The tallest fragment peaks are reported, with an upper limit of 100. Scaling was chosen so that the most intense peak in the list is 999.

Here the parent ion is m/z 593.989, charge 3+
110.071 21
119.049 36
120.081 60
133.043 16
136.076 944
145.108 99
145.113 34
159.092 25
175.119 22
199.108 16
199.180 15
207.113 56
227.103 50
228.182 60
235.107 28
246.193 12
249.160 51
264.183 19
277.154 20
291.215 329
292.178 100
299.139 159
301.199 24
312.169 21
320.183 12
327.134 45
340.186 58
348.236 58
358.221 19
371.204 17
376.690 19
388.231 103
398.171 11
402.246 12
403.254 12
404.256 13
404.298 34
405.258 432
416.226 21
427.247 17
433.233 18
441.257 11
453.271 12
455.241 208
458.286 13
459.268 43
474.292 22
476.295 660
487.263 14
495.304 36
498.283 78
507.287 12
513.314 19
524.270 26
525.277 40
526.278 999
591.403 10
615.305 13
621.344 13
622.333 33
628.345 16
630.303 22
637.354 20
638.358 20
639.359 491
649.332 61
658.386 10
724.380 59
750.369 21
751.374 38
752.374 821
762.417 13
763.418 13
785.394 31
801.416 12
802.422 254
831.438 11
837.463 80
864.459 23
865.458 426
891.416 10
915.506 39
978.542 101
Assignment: [+144.1021]-FYAPELLYYANK[+144.1021]
Estimated confidence: 0.99
Chemical formula: C82[13C]6H126N16[15N]2O21; Monoisotopic mass: 1778.9487 Da; Matched intensity: 87%; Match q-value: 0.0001; Taxon: Bos taurus; Neutral mass: 1778.945 Da; Peptide ends: one end was not made by the enzyme; Stretches of unproven order: P4-E5
What each peak is: 526.278 is b(3), 136.076 is imm Y, 752.374 is b(5), 476.295 is y(3), 639.359 is y(4), 405.258 is y(2), 865.458 is b(6), 291.215 is y(1), 802.422 is y(5), 455.241 is b(2), 299.139 is internal YY-CO, 388.231 is y(2)-NH3, 978.542 is b(7), 292.178 is b(1), 145.108 is tag ion, 837.463 is a(6), 498.283 is a(3), 120.081 is imm F, 724.380 is a(5), 340.186 is internal PEL, 207.113 is internal YA-CO, 249.160 is internal LY-CO, 227.103 is internal PE, 327.134 is internal YY, 459.268 is y(3)-NH3, 915.506 is y(6), 622.333 is y(4)-NH3, 785.394 is y(5)-NH3, 235.107 is internal YA, 277.154 is internal LY, 264.183 is a(1), 427.247 is a(2), 199.108 is internal PE-CO, 621.344 is y(4)-H2O, 458.286 is y(3)-H2O, 320.183 is y(4)^2+, 453.271 is internal PELL, 398.171 is internal YYA

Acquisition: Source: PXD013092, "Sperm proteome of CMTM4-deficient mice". The sample material stems from Mus musculus. Cmtm4 knockout mice made by CRISPR-Cas9 show male infertility. Sperm proteins from pooled knockout and wild-type mice were compared by iTRAQ-labelled quantitative proteomics. The sample: material: sperm; itraq mix: Cmtm4 knockout and wild type. The proteins were cleaved with trypsin. Spectra were acquired on Q Exactive.